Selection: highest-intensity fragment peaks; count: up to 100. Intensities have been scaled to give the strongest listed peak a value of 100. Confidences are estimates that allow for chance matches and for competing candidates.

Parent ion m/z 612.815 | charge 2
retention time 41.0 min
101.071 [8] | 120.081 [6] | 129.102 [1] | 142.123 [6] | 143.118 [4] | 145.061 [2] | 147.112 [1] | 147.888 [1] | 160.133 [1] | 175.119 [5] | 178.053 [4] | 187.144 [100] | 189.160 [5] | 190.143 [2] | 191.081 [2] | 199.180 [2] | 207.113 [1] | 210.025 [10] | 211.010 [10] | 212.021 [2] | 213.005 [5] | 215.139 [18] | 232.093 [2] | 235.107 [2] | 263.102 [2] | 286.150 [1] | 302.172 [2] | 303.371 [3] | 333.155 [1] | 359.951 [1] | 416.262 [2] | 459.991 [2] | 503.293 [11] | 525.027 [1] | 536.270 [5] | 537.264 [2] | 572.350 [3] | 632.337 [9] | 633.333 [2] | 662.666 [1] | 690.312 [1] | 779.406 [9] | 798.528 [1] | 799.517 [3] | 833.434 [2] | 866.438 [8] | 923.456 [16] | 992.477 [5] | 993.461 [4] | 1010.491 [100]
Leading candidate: TISGSFESLQR
Match probability: 99%
Theoretical neutral mass: 1223.6146 Da
Explained intensity: 78%
Bond coverage: 8 of 10
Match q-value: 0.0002
Measured neutral mass: 1223.615 Da
Order taken from the database: T1-I2, L9-Q10
Annotated peaks:
  175.119 y1
  416.262 y3
  503.293 y4
  632.337 y5
  779.406 y6
  866.438 y7
  923.456 y8
  1010.491 y9
  215.139 b2
  302.172 b3
  286.150 y2-NH3
  992.477 y9-H2O
  993.461 y9-NH3
  187.144 a2
  145.061 internal SG
  207.113 internal SF-CO
  232.093 internal SGS
  235.107 internal SF
  101.071 Imm-Q
  120.081 Imm-F

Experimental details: Peptides were generated by digestion with trypsin. Instrument and fragmentation method: Q Exactive, HCD.